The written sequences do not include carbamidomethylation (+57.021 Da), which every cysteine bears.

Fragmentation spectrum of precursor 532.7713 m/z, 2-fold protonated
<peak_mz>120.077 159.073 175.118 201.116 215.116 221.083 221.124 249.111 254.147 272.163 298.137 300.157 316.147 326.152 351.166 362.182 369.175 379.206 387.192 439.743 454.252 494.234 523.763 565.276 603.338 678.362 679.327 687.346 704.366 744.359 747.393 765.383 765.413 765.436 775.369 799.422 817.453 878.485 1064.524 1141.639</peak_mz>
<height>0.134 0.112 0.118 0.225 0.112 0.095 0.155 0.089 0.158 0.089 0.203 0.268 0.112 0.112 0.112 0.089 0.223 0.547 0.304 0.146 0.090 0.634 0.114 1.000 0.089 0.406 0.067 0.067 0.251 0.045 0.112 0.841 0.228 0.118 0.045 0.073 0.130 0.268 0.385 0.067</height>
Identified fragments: 175.118 = y1 +R; 379.206 = y3 +FG; 494.234 = y4 +D; 565.276 = y5 +A; 678.362 = y6 +L; 765.383 = y7 +S; 878.485 = y8 +L; 439.743 = y8^2; 300.157 = b3 +ADL; 387.192 = b4 +S; 215.116 = y2-17; 362.182 = y3-17; 747.393 = y7-18; 369.175 = b4-18; 159.073 = a2; 272.163 = a3; 523.763 = precursor-18^2; 298.137 = internal DLS-18; 316.147 = internal DLS
ID: ADLSLADFGR [0.99]
Modifications: none | Elemental formula: C46H73N13O16 | Monoisotopic mass: 1063.5298 Da | Cleavages seen: 7 of 9 | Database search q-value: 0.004

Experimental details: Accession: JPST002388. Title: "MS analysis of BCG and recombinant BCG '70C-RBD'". The sample: organism: Mycobacterium bovis BCG; medium: Sauton medium; extract: SDS-PAGE gel band, in-gel trypsin digest. The protease here was trypsin. Measurements were performed with TripleTOF 5600 as the instrument.